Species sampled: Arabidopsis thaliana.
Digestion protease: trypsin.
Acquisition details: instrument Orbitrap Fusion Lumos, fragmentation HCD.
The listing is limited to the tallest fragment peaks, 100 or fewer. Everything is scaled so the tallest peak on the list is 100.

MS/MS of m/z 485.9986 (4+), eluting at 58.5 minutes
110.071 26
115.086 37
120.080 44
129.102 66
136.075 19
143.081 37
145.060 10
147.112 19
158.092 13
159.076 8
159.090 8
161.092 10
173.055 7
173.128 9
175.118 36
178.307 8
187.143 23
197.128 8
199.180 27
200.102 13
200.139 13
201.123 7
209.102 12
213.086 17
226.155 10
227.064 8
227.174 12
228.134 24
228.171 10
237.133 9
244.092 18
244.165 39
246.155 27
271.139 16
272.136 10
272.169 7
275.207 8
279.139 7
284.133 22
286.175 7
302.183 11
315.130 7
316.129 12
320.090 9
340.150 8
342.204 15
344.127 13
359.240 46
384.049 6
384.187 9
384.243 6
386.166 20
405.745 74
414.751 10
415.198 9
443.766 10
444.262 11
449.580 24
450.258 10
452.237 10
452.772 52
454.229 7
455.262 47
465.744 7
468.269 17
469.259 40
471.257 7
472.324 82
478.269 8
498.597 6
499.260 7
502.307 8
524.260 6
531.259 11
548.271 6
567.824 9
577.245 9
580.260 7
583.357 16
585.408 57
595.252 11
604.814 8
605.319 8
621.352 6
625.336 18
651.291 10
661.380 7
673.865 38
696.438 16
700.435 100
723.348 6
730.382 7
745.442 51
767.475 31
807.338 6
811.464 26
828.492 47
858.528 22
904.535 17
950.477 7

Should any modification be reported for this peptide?
Yes. The peptide carries the following: oxidation on M3.

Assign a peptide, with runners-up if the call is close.
1. DGM[Oxidation]KFPDMVHALKPNPK - 99%

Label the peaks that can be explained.
ion	m/z
imm(H)	110.071
imm(F)	120.080
y1-H2O	129.102
a2	145.060
y1	147.112
b2	173.055
y2-H2O	226.155
y4 2+	228.134
y2	244.165
y8 3+	302.183
b3	320.090
internal PDM	344.127
b4-CH4SO	384.187
y7 2+	384.243
y8-NH3 2+	444.262
y12 3+	449.580
y8 2+	452.772
y4	455.262
y13 3+	498.597
y9 2+	502.307
b5-CH4SO	531.259
y10 2+	567.824
b5-H2O	577.245
y5	583.357
b5	595.252
y11 2+	625.336
internal PDMVHA	651.291
y12 2+	673.865
y6	696.438
y7	767.475
b7	807.338
y8	904.535
Looks chimeric with: AAQDILLAR (2+, m/z 485.79): b2 143.081, y1 175.118, y2 246.155, b3 271.139, y3 359.240, b4 386.166, y4 472.324, y5 585.408, y6 700.435, y7 828.492